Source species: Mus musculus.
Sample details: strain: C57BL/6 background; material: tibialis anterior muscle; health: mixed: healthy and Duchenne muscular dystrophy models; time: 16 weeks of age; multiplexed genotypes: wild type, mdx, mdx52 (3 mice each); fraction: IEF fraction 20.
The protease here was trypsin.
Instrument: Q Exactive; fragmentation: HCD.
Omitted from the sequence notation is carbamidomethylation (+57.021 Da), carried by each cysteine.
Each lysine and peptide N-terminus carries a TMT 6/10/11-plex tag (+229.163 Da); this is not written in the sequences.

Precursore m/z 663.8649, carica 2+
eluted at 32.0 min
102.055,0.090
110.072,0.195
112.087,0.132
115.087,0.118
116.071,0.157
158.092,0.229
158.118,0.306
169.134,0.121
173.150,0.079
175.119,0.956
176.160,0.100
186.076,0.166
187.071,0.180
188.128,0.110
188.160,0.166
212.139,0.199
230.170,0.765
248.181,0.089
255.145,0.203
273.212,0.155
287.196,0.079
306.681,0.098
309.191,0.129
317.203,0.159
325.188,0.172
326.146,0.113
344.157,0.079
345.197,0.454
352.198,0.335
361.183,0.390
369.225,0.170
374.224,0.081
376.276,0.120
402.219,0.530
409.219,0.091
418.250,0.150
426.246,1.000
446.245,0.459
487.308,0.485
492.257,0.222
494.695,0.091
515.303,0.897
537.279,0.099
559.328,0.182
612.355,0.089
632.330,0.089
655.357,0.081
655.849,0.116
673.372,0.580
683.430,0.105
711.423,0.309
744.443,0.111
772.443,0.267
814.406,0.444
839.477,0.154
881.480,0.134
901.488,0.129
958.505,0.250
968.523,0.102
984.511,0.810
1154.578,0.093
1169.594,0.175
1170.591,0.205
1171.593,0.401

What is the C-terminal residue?
Arginine (R)

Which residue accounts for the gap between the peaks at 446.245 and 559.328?
Gap: 113.083 | Match: leucine or isoleucine (L/I) | Residue mass: 113.084

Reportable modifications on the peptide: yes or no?
No, nothing to report.

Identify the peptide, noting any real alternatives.
SEINVEGPPR
Conf.: 0.99
Not ruled out: none

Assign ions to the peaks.
102.055 E immonium, 112.087 R-NH3 immonium, 158.092 y1-NH3, 175.119 y1, 230.170 tag ion, 255.145 y2-NH3, 317.203 b1, 352.198 y3-NH3, 369.225 y3, 409.219 y4-NH3, 418.250 a2, 426.246 y4, 446.245 b2, 537.279 y5-H2O, 559.328 b3, 655.357 precursor-NH3(2+), 673.372 b4, 744.443 a5, 772.443 b5, 881.480 y8, 901.488 b6, 958.505 b7

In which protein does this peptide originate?
Basigin (Bsg, P18572), residues 213 to 222.

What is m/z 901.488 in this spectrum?
The ion at m/z 901.488 is b6, corresponding to the first 6 residues (SEINVE), charge 1+.